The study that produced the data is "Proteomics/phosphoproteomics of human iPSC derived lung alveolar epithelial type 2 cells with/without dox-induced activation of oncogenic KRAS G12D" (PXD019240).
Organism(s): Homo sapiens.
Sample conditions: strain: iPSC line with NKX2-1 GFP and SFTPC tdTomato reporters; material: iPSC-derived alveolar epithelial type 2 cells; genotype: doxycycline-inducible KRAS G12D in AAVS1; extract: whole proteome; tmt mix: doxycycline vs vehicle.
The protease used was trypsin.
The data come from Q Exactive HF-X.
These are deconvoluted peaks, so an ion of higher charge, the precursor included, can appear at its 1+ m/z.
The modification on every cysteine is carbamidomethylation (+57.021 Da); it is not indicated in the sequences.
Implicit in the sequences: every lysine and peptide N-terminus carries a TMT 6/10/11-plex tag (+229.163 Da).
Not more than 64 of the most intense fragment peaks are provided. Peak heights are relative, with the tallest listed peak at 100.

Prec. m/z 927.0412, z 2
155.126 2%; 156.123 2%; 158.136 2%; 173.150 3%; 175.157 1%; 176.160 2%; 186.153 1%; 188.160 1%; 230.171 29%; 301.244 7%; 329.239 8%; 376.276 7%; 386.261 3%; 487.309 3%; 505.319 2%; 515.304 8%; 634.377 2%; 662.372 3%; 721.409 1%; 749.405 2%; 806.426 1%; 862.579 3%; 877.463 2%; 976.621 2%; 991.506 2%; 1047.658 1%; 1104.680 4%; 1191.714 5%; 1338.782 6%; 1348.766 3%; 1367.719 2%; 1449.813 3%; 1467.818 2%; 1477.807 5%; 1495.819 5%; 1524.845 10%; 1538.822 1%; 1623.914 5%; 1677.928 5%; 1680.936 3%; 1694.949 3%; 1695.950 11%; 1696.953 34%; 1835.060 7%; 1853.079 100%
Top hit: VGEFSGANKEK
How sure: near certain, 99%
Calculated mass: 1852.0663 Da
Matched intensity: 71%
Protein's organism: Homo sapiens
Precursor neutral mass: 1852.068 Da
Assignments: {"230.17": "cleaved tag", "301.24": "a1", "329.24": "b1", "376.28": "y1", "386.26": "b2", "487.31": "a3", "505.32": "y2", "515.30": "b3", "634.38": "a4", "662.37": "b4", "721.41": "a5", "749.41": "b5", "806.43": "b6", "862.58": "y3", "877.46": "b7", "976.62": "y4", "991.51": "b8", "1047.66": "y5", "1104.68": "y6", "1191.71": "y7", "1338.78": "y8", "1348.77": "b9", "1449.81": "y9-H2O", "1467.82": "y9", "1477.81": "b10", "1524.85": "y10", "1853.08": "p"}